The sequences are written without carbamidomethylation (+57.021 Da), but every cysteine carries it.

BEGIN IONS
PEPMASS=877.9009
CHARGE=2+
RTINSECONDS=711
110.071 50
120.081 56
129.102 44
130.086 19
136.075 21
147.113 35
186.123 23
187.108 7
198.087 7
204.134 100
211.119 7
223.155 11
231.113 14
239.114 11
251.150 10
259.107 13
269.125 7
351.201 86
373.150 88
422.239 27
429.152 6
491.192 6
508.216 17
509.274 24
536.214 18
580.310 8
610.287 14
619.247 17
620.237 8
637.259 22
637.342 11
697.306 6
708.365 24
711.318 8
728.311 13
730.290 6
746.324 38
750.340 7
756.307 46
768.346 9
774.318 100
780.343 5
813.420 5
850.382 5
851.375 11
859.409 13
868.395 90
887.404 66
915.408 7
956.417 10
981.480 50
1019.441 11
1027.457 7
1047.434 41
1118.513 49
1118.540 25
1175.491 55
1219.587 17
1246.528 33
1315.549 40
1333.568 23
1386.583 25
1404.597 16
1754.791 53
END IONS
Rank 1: (-17.03)-QFNYTHICAGASAFGK
Reliability: 0.99
PTMs: cyclisation to pyroglutamate on the N-terminus
Chemical formula: C79H111N21O23S
Monoisotopic mass: 1753.7882 Da
Precursor error: -0.6 ppm
Precursor neutral mass: 1753.787 Da
Stretches of unproven order: Q1-F2, A9-G10
Peak annotations: y1+ 147.113 | y2+ 204.134 | y3+ 351.201 | y4+ 422.239 | y5+ 509.274 | y6+ 580.310 | y8+ 708.365 | y9+ 868.395 | y10+ 981.480 | y11+ 1118.540 | y12+ 1219.587 | b2+ 259.107 | b3+ 373.150 | b4+ 536.214 | b5+ 637.259 | b6+ 774.318 | b7+ 887.404 | b8+ 1047.434 | b10+ 1175.491 | b11+ 1246.528 | b12+ 1333.568 | b13+ 1404.597 | y1-H2O+ 129.102 | y1-NH3+ 130.086 | y2-H2O+ 186.123 | y2-NH3+ 187.108 | y9-H2O+ 850.382 | y9-NH3+ 851.375 | b5-H2O+ 619.247 | b5-NH3+ 620.237 | b6-H2O+ 756.307 | b12-H2O+ 1315.549 | b13-H2O+ 1386.583 | a2+ 231.113 | a4+ 508.216 | a6+ 746.324 | a7+ 859.409 | a8+ 1019.441 | precursor+ 1754.791 | int(TH-CO) 211.119 | int(HI-CO) 223.155 | int(TH) 239.114 | int(HI) 251.150 | immonium H 110.071 | immonium F 120.081 | immonium Y 136.075

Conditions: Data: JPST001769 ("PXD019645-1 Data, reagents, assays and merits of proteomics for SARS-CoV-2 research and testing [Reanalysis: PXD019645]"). Protease for the digest: trypsin. Acquired on Orbitrap Fusion Lumos.